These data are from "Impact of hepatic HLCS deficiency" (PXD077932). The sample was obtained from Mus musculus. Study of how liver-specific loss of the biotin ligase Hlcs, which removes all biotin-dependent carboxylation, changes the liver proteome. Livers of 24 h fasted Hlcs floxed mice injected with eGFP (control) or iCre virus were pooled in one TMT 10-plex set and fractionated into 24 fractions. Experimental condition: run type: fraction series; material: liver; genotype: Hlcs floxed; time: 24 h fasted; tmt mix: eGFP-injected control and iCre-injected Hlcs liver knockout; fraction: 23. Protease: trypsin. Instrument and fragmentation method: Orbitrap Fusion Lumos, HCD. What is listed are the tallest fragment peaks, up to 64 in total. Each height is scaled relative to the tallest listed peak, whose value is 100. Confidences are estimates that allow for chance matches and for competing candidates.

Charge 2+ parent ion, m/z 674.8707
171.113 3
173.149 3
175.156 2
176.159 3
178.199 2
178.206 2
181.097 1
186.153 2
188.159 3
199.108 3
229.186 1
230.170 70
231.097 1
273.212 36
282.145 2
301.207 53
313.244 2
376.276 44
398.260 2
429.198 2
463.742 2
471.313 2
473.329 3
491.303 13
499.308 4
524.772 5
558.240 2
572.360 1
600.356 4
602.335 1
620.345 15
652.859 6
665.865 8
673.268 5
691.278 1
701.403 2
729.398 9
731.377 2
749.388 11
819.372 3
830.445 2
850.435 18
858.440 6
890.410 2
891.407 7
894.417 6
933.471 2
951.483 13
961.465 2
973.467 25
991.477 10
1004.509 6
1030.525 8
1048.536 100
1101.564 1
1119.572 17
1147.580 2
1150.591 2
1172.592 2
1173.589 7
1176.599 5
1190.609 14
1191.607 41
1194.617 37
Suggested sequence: (tmt)-APTTEEDK(tmt)
Conf.: 99%
Chemical formula: C52[13C]8H99N11[15N]2O21 | Precursor mass error: -1.4 ppm | Matched intensity: 71% | Source protein: Eukaryotic translation initiation factor 3 subunit C (Eif3c, Q8R1B4) | Position in protein: 258-265 | Species: Mus musculus | Observed mass: 1347.727 Da | Stretches of unproven order: none
Ion assignments:
1048.536,y_7
230.170,tag ion
301.207,b_1
376.276,y_1
273.212,a_1
973.467,b_7
850.435,y_5
620.345,y_3
491.303,y_2
951.483,y_6
749.388,y_4
729.398,b_5
1030.525,y_7-H2O
665.865,p-H2O++
858.440,b_6
673.268,int PTTEED
524.772,y_7++
499.308,b_3
600.356,b_4
171.113,int PT-CO
199.108,int PT
701.403,a_5
830.445,a_6
558.240,int PTTEE
731.377,y_4-H2O
398.260,b_2
933.471,y_6-H2O
429.198,int PTTE
471.313,a_3
602.335,y_3-H2O
181.097,int PT-H2O
572.360,a_4
231.097,int TE